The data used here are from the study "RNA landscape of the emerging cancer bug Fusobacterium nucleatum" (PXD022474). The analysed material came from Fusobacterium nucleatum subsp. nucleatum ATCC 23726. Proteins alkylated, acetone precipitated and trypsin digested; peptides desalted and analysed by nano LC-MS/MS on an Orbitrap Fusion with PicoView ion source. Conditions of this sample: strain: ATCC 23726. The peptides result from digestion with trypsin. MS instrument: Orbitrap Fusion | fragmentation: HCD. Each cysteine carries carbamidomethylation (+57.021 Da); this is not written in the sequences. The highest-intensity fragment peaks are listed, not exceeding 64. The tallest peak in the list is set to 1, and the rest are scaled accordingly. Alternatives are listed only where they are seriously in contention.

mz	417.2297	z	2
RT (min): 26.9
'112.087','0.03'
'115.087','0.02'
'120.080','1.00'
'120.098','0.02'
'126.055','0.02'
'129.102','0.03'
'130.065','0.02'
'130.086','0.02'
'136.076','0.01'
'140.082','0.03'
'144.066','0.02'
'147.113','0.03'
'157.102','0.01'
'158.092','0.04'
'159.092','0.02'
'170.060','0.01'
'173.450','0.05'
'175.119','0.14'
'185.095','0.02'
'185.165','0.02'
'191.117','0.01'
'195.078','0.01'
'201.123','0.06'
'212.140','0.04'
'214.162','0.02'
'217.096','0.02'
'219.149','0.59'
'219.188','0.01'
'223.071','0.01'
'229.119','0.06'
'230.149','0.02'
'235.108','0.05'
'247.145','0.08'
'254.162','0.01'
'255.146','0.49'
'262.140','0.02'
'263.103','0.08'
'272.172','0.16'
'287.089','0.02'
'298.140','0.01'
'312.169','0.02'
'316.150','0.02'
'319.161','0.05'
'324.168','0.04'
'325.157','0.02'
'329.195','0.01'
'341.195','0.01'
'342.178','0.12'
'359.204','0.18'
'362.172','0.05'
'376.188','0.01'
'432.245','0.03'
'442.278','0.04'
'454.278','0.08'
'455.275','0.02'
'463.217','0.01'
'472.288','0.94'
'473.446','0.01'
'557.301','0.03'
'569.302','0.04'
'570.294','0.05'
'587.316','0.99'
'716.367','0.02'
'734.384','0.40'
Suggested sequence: VFDLSPR
Estimated probability: 99%
Theoretical neutral mass: 832.4443 Da | Share of listed intensity explained: 88% | Cleavages seen: 6 of 6 | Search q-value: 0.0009 | Order taken from the database: none
Peak assignments:
| m/z | ion |
|---|---|
| 175.119 | y1 |
| 272.172 | y2 |
| 359.204 | y3 |
| 472.288 | y4 |
| 587.316 | y5 |
| 734.384 | y6 |
| 247.145 | b2 |
| 362.172 | b3 |
| 158.092 | y1-NH3 |
| 254.162 | y2-H2O |
| 255.146 | y2-NH3 |
| 341.195 | y3-H2O |
| 342.178 | y3-NH3 |
| 454.278 | y4-H2O |
| 569.302 | y5-H2O |
| 570.294 | y5-NH3 |
| 716.367 | y6-H2O |
| 219.149 | a2 |
| 201.123 | internal LS |
| 229.119 | internal DL |
| 235.108 | internal FD-CO |
| 263.103 | internal FD |
| 298.140 | internal DLS-H2O |
| 316.150 | internal DLS |
| 376.188 | internal FDL |
| 463.217 | internal FDLS |
| 112.087 | Imm-R-NH3 |
| 120.080 | Imm-F |